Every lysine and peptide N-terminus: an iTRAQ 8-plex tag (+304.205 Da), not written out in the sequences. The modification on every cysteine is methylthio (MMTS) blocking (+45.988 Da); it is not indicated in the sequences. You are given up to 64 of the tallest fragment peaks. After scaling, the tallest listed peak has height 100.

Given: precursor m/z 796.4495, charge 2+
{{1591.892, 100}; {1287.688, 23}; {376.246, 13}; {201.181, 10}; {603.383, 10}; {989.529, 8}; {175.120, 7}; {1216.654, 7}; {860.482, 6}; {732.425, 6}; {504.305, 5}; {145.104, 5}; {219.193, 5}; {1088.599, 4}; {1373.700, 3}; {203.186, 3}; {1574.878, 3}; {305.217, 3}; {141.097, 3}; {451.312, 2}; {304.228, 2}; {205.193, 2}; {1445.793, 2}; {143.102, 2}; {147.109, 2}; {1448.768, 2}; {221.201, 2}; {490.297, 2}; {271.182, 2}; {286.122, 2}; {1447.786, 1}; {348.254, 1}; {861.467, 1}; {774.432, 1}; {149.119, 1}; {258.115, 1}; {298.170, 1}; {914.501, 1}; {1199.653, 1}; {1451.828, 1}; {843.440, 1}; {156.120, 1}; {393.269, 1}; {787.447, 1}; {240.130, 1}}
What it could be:
1. AQVEQELTTLR	99%
Formula: C61[13C]7H118N19[15N]O23
Share of listed intensity explained: 74%
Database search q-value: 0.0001
Taxon: Homo sapiens
Residues whose order the peaks leave open: T8-L10
Peak labels:
- y1, 175.12
- y4, 490.30
- y9, 1088.60
- y10, 1216.65
- b1, 376.25
- b2, 504.31
- b3, 603.38
- b4, 732.43
- b5, 860.48
- b6, 989.53
- b5-NH3, 843.44
- b9-NH3, 1287.69
- a1, 348.25
- precursor-H2O++, 787.45
- precursor, 1591.89

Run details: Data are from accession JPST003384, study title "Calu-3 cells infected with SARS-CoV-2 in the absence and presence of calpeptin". Species: Homo sapiens. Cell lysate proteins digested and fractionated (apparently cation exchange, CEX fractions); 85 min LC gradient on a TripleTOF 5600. Recorded for this sample: strain: Calu-3; material: cells. For digestion, trypsin was used. Mass spectrometer used: TripleTOF 5600.